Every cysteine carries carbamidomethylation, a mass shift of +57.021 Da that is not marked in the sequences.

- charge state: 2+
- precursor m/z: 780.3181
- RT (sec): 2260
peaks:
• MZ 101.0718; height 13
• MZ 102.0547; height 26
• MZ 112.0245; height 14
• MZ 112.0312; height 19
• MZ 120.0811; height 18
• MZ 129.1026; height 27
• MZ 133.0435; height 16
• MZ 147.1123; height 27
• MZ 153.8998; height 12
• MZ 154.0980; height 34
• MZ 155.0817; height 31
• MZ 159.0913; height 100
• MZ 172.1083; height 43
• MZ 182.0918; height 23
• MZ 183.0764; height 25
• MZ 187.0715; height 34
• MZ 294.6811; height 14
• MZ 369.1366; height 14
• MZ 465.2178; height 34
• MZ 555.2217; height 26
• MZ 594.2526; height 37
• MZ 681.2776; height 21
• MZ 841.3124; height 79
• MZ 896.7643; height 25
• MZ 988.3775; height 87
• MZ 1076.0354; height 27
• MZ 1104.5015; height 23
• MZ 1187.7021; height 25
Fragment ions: 147.1123 = y1, 465.2178 = y4, 594.2526 = y5, 681.2776 = y6, 841.3124 = y7, 988.3775 = y8, 129.1026 = y1-H2O, 182.0918 = b2-H2O, 183.0764 = b2-NH3, 369.1366 = b4-NH3, 555.2217 = b5-NH3, 101.0718 = a1, 172.1083 = a2, 187.0715 = int GE, 102.0547 = imm. E, 120.0811 = imm. F, 133.0435 = imm. C(cam), 159.0913 = imm. W
Plausible peptides:
- QAGEWFCSECGTK, probability 99%
Formula: C65H94N18O23S2; Monoisotopic mass: 1558.6181 Da; Mass error: +2.3 ppm; Cleavages seen: 6 of 12; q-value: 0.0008; Source protein: SPFH domain-containing protein (TPE_0013, S6A2A9); Residues whose order the peaks leave open: Q1-W5, C10-T12

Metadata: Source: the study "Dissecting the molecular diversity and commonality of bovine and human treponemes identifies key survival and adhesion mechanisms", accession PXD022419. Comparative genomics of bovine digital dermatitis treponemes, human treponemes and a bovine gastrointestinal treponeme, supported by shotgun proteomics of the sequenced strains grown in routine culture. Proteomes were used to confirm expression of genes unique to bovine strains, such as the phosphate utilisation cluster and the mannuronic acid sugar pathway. Conditions of this sample: organism: Treponema pedis; material: cell pellet. The proteins underwent trypsin digestion. The data come from Q Exactive.